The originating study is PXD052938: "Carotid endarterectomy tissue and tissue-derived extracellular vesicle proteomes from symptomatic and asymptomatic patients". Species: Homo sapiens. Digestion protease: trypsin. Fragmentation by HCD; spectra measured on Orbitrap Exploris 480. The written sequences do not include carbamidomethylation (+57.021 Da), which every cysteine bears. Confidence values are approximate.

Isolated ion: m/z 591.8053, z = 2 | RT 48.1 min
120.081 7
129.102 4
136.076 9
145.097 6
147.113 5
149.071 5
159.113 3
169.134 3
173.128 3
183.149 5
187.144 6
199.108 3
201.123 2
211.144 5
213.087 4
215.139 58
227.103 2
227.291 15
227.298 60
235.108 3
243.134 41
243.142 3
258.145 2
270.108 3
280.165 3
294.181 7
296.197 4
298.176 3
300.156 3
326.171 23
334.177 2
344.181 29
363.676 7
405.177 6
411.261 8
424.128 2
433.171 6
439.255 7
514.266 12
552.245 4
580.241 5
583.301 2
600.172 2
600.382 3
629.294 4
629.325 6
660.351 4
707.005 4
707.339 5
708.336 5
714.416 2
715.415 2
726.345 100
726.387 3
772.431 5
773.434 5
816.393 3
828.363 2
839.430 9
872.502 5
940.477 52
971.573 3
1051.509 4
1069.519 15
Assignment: IETIPN(deam)GYFK [very strong]
Modifications: deamidation on N6 | Calculated mass: 1181.5968 Da | Precursor error: -0.7 ppm | Share of listed intensity explained: 66% | Bonds covered: 8 of 9 | Source protein: Prolargin (PRELP, P51888) | Neutral mass: 1181.596 Da
Annotation:
| m/z | ion |
|---|---|
| 147.113 | y1 +K |
| 294.181 | y2 +F |
| 514.266 | y4 +GY |
| 629.294 | y5 +N(deam) |
| 726.345 | y6 +P |
| 363.676 | y6 2+ |
| 839.430 | y7 +I |
| 940.477 | y8 +T |
| 1069.519 | y9 +E |
| 243.134 | b2 +IE |
| 344.181 | b3 +T |
| 129.102 | y1-H2O |
| 1051.509 | y9-H2O |
| 326.171 | b3-H2O |
| 439.255 | b4-H2O |
| 215.139 | a2 |
| 183.149 | internal-IP-CO |
| 211.144 | internal-IP |
| 213.087 | internal-PN(deam) |
| 270.108 | internal-PN(deam)G |
| 433.171 | internal-PN(deam)GY |
| 580.241 | internal-PN(deam)GYF |
| 120.081 | immonium F |
| 136.076 | immonium Y |